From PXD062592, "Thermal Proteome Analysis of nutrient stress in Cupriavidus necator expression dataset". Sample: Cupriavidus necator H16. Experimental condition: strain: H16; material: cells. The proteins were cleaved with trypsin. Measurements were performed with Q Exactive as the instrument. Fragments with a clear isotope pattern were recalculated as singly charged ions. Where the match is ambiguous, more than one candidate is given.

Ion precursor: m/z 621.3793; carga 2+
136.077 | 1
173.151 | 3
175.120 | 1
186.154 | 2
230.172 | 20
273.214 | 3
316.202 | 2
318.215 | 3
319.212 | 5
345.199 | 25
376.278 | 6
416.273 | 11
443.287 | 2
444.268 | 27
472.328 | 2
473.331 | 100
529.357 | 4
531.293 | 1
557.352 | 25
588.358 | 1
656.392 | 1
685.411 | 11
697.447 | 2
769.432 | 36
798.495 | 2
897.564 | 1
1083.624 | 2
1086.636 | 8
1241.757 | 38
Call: (tmt)-DVLPDPK(tmt)
Confidence: 0.99
Formula: C51[13C]8H98N10[15N]2O16
Error: +0.6 ppm
Explained intensity: 89%
Backbone bonds with an ion: 6 of 6
Protein's organism: Cupriavidus necator
Measured neutral mass: 1240.744 Da
Identified fragments:
136.077 | 1 ?
173.151 | 3 ?
175.120 | 1 ?
186.154 | 2 ?
230.172 | 20 cleaved tag
273.214 | 3 ?
316.202 | 2 ?
318.215 | 3 ?
319.212 | 5 ?
345.199 | 25 b1
376.278 | 6 y1
416.273 | 11 a2
443.287 | 2 ?
444.268 | 27 b2
472.328 | 2 ?
473.331 | 100 y2
529.357 | 4 a3
531.293 | 1 ?
557.352 | 25 b3
588.358 | 1 y3
656.392 | 1 ?
685.411 | 11 y4
697.447 | 2 ?
769.432 | 36 b5
798.495 | 2 y5
897.564 | 1 y6
1083.624 | 2 ?
1086.636 | 8 ?
1241.757 | 38 prec